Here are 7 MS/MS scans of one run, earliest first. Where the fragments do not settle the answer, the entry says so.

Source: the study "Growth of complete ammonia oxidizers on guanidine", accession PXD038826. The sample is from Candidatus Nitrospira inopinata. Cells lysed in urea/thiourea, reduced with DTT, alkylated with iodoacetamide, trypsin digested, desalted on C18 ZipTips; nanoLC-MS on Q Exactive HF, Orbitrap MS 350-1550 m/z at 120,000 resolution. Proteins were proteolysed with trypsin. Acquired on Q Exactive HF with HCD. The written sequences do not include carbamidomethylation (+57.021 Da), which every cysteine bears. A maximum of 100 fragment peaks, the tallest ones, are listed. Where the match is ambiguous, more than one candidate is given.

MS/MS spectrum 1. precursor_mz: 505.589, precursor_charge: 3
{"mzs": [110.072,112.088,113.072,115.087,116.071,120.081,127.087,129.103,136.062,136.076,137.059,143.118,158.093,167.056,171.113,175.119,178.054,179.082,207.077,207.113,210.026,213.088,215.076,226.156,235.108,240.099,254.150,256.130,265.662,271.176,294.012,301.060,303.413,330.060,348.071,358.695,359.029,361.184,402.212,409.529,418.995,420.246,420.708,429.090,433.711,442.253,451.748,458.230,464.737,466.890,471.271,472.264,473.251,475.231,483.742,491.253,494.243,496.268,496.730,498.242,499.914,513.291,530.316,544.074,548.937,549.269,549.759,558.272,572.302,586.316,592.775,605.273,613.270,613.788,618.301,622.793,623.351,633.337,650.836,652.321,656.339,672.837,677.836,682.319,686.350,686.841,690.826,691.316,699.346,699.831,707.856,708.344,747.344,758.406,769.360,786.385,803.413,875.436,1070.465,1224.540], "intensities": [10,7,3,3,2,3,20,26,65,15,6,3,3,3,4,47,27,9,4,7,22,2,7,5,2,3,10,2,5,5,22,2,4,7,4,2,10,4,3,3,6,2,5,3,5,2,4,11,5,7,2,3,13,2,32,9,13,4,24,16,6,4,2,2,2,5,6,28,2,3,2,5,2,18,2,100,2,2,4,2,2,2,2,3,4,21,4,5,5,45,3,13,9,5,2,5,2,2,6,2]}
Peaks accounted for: 175.119 -> y1, 361.184 -> y3, 498.242 -> y4, 613.270 -> y5, 420.708 -> y7++, 494.243 -> y8++, 558.272 -> y9++, 622.793 -> y10++, 708.344 -> y11++, 271.176 -> b2, 451.748 -> b7++, 158.093 -> y1-NH3, 549.269 -> y9-H2O++, 549.759 -> y9-NH3++, 613.788 -> y10-H2O++, 699.831 -> y11-NH3++, 254.150 -> b2-NH3, 127.087 -> b2-H2O++, 256.130 -> b4-NH3++, 499.914 -> precursor-NH3+++, 110.072 -> imm. H, 112.088 -> imm. R-NH3, 120.081 -> imm. F
Assignment: VK[Carbamyl]EQFARDHADR - 80%; or [Carbamyl]-VKEQFARDHADR - 5%
Same sequence; the site is what is uncertain.
Taxon: Candidatus Nitrospira
Observed mass: 1513.745 Da

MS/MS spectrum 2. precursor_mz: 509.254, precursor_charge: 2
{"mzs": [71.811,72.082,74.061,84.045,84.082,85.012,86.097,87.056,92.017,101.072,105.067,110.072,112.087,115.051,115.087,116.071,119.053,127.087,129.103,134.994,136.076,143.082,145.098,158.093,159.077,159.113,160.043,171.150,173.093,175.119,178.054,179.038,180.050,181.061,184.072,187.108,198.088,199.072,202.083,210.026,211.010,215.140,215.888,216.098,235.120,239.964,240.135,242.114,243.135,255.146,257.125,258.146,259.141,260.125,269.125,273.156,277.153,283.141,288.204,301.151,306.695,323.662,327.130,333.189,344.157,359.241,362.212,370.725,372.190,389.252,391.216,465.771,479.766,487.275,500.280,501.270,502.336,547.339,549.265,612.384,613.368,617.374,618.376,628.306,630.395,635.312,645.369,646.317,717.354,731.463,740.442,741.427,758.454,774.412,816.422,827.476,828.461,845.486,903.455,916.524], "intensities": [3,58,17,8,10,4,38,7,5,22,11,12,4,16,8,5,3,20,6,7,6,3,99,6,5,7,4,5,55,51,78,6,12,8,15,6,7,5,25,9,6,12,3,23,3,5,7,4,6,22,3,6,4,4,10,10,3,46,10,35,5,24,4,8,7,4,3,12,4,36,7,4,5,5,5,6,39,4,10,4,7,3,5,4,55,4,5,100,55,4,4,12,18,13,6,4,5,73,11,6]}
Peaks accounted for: 175.119 -> y1, 333.189 -> y3, 549.265 -> y5, 646.317 -> y6, 323.662 -> y6++, 717.354 -> y7, 816.422 -> y8, 903.455 -> y9, 115.051 -> b1, 202.083 -> b2, 301.151 -> b3, 372.190 -> b4, 158.093 -> y1-NH3, 628.306 -> y6-H2O, 184.072 -> b2-H2O, 283.141 -> b3-H2O, 87.056 -> a1, 273.156 -> a3, 240.135 -> int. SVA-H2O, 258.146 -> int. SVA, 72.082 -> imm. V, 84.045 -> imm. E-H2O, 112.087 -> imm. R-NH3
Assignment: [Carbamyl]-ASVAPSESAR - 85%
Elemental formula: C40H68N14O17
Intensity explained: 35%
Taxon: Candidatus Nitrospira
Observed mass: 1016.493 Da

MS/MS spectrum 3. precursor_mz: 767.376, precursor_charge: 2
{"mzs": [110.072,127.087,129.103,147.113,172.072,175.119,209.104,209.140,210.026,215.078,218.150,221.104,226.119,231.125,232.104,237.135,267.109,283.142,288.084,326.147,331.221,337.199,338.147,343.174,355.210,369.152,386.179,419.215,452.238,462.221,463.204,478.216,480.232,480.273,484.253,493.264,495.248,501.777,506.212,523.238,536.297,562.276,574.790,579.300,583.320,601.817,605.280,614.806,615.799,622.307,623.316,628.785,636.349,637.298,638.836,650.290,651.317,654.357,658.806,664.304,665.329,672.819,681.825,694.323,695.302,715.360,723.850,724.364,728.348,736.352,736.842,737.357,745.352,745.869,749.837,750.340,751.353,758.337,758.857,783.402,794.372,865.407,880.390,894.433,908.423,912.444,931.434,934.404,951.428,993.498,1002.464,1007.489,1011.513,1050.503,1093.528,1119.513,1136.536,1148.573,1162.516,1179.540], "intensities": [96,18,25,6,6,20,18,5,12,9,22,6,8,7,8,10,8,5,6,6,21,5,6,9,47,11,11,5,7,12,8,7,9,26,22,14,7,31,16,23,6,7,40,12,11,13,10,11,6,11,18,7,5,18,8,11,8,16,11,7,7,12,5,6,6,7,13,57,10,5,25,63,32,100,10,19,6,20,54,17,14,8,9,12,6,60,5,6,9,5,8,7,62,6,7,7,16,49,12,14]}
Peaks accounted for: nothing assigned
Assignment: unidentified
Observed mass: 1532.737 Da

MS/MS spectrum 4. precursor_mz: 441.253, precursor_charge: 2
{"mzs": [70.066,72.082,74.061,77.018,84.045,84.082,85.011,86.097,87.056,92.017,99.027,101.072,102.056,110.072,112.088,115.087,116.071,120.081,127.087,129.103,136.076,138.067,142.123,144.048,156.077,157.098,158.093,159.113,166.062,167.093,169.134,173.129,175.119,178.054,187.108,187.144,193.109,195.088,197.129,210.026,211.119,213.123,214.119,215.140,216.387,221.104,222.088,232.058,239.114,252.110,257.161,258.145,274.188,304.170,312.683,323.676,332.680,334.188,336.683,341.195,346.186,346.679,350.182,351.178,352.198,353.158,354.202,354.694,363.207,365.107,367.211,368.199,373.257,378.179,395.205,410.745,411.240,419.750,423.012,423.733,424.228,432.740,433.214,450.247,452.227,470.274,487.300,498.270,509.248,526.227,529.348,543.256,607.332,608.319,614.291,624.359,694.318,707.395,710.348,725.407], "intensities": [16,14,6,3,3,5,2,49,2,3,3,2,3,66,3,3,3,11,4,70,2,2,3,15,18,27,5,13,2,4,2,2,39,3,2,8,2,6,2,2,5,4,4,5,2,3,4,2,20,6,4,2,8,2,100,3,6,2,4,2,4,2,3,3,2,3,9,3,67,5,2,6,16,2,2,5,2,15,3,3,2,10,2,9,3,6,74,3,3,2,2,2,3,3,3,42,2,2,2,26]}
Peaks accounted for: 175.119 -> y1, 274.188 -> y2, 373.257 -> y3, 487.300 -> y4, 624.359 -> y5, 312.683 -> y5++, 725.407 -> y6, 363.207 -> y6++, 157.098 -> b1, 258.145 -> b2, 395.205 -> b3, 509.248 -> b4, 608.319 -> b5, 158.093 -> y1-NH3, 257.161 -> y2-NH3, 470.274 -> y4-NH3, 607.332 -> y5-NH3, 304.170 -> y5-NH3++, 354.694 -> y6-NH3++, 129.103 -> a1, 367.211 -> a3, 432.740 -> precursor-NH3++, 211.119 -> int. TH-CO, 214.119 -> int. NV, 221.104 -> int. TH-H2O, 239.114 -> int. TH, 252.110 -> int. HN, 351.178 -> int. HNV, 353.158 -> int. THN, 450.247 -> int. HNVV, 452.227 -> int. THNV, 72.082 -> imm. V, 74.061 -> imm. T, 86.097 -> imm. L/I, 87.056 -> imm. N, 110.072 -> imm. H, 112.088 -> imm. R-NH3
Assignment: [Carbamyl]-ITHNVVR - 85%
Elemental formula: C37H64N14O11
Intensity explained: 73%
Taxon: Candidatus Nitrospira
Observed mass: 880.491 Da

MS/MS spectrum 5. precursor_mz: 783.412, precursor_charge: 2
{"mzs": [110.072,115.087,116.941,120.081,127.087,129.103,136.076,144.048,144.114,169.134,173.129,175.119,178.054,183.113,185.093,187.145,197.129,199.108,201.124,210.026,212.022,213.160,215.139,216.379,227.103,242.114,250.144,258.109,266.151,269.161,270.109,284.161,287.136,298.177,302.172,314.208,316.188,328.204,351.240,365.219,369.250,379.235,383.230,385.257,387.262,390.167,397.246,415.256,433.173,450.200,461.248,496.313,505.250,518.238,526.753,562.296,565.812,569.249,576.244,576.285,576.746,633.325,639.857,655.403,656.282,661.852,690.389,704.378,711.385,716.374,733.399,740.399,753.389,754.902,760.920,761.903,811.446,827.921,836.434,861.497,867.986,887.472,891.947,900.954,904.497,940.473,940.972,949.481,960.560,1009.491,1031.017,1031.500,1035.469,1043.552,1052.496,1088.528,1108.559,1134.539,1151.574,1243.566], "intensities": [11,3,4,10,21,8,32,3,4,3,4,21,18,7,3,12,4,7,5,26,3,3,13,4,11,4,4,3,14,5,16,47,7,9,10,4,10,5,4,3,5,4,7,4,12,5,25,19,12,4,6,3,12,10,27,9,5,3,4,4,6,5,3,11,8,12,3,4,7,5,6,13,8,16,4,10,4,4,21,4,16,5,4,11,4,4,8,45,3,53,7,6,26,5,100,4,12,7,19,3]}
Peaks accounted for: 175.119 -> y1, 569.249 -> y4, 656.282 -> y5, 1052.496 -> y8, 526.753 -> y8++, 1151.574 -> y9, 576.285 -> y9++, 201.124 -> b2, 302.172 -> b3, 415.256 -> b4, 1035.469 -> y8-NH3, 518.238 -> y8-NH3++, 1134.539 -> y9-NH3, 183.113 -> b2-H2O, 284.161 -> b3-H2O, 397.246 -> b4-H2O, 496.313 -> b5-H2O, 383.230 -> b7-NH3++, 173.129 -> a2, 387.262 -> a4, 287.136 -> int. QSA, 298.177 -> int. TTI-H2O, 314.208 -> int. TIV, 316.188 -> int. TTI, 136.076 -> imm. Y
Assignment: VTTIVPK[Carbamyl]QSACYR - 90%
Elemental formula: C67H112N20O21S
Intensity explained: 40%
Taxon: Candidatus Nitrospira
Observed mass: 1564.809 Da

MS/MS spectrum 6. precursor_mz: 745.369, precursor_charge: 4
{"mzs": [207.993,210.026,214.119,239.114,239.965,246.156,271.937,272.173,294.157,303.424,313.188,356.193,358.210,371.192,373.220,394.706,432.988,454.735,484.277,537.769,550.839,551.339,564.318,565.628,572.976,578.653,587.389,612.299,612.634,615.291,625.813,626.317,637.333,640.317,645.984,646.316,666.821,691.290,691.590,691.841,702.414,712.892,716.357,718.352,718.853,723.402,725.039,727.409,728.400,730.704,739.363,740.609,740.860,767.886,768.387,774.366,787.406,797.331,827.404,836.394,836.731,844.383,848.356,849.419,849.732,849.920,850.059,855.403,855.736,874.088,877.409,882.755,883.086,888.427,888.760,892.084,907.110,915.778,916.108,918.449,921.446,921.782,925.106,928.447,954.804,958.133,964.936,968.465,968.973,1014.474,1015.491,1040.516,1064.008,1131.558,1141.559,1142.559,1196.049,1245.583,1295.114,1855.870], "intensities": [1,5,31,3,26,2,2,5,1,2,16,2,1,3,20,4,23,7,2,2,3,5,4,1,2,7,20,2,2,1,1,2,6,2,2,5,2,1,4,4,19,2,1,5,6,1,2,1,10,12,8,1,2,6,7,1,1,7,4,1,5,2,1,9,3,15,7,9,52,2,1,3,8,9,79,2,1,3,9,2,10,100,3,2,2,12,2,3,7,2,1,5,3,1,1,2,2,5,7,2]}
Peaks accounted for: 637.333 -> y5, 454.735 -> y7++, 625.813 -> y10++, 718.352 -> y12++, 767.886 -> y13++, 849.419 -> y14++, 612.299 -> y15+++, 968.465 -> y16++, 645.984 -> y16+++, 836.394 -> y21+++, 855.403 -> y22+++, 888.427 -> y23+++, 921.446 -> y24+++, 214.119 -> b2, 313.188 -> b3, 1040.516 -> b10, 1141.559 -> b11, 1245.583 -> y21-NH3++, 612.634 -> y15+++ M+1, 626.317 -> y10++ M+1, 646.316 -> y16+++ M+1, 718.853 -> y12++ M+1, 768.387 -> y13++ M+1, 836.731 -> y21+++ M+1, 849.920 -> y14++ M+1, 855.736 -> y22+++ M+1, 888.760 -> y23+++ M+1, 921.782 -> y24+++ M+1, 968.973 -> y16++ M+1, 1142.559 -> b11 M+1
Assignment: NVVVGGNREDTHYVNANLDRDFTVDR isolated at M+3 - 90%
Elemental formula: C125H195N41O44
Intensity explained: 56%
Taxon: Candidatus Nitrospira
Observed mass: 2977.447 Da (M+3 peak)

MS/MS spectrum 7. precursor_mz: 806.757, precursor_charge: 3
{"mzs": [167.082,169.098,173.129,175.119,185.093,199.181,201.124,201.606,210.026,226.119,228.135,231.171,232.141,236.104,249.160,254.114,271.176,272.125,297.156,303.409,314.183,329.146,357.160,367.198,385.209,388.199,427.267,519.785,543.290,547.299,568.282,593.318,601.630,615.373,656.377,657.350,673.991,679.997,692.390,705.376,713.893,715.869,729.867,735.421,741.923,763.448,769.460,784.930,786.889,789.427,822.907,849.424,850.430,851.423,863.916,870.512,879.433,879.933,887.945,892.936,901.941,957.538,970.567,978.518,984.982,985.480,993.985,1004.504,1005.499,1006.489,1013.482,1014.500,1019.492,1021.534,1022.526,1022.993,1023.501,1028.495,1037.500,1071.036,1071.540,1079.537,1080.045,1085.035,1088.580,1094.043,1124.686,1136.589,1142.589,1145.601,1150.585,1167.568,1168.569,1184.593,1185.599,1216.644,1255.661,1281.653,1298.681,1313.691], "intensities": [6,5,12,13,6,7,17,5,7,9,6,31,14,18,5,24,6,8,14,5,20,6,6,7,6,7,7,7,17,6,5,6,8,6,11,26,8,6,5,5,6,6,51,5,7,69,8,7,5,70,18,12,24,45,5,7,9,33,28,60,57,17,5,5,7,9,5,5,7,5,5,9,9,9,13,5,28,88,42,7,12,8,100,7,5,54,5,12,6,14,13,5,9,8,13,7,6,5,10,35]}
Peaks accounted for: 231.171 -> y2, 615.373 -> y6, 519.785 -> b9++, 593.318 -> b10++, 729.867 -> b13++, 822.907 -> b14++, 851.423 -> b15++, 901.941 -> b16++, 993.985 -> b18++, 1037.500 -> b19++, 1094.043 -> b20++, 1150.585 -> b21++, 388.199 -> b7-NH3++, 1021.534 -> b9-NH3, 892.936 -> b16-H2O++, 984.982 -> b18-H2O++, 985.480 -> b18-NH3++, 1028.495 -> b19-H2O++, 1085.035 -> b20-H2O++, 254.114 -> int. PSS-H2O, 272.125 -> int. PSS, 385.209 -> int. PSSL
Assignment: RRHPASSFVFSGEWGTPSSLLV isolated at M+1 - 99%
Elemental formula: C110H165N31O31
Intensity explained: 36%
Taxon: Candidatus Nitrospira
Observed mass: 2417.249 Da (M+1 peak)